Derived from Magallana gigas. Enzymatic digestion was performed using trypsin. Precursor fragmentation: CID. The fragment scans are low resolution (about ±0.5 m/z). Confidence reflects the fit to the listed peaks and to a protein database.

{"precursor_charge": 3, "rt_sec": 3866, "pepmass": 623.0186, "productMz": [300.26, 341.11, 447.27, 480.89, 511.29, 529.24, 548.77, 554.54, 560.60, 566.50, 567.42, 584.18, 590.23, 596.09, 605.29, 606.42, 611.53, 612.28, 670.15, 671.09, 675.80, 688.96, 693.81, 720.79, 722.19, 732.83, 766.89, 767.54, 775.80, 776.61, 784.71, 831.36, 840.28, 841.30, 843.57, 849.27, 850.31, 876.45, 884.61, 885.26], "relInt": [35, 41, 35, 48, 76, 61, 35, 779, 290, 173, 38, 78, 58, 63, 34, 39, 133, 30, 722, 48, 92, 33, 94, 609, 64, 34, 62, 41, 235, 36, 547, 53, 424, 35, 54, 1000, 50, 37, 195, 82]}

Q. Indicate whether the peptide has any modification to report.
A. None to report.

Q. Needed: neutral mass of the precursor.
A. 1866.034 Da, from (m/z − 1.00728) × 3.

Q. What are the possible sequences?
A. VAEQTPLTALYIAHLAR (firm, 99%)

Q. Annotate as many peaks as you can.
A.
b3: 300.26
b5-H2O: 511.29
b5: 529.24
y15³⁺: 566.50
y12²⁺: 670.15
y13²⁺: 720.79
y14-H2O²⁺ or y14-NH3²⁺: 775.80
y14²⁺: 784.71
b8 or y15-H2O²⁺: 840.28
y7: 843.57
y15²⁺: 849.27
y16²⁺: 884.61

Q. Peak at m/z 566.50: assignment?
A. The ion y15³⁺ accounts for m/z 566.50: the last 15 residues (EQTPLTALYIAHLAR), charge 3+.

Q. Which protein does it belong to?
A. aldehyde dehydrogenase (NAD(+)) (CGI_10012671, K1QNT7), residues 212 to 228 (other genes whose proteins hold it: 1).

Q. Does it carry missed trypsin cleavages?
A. No.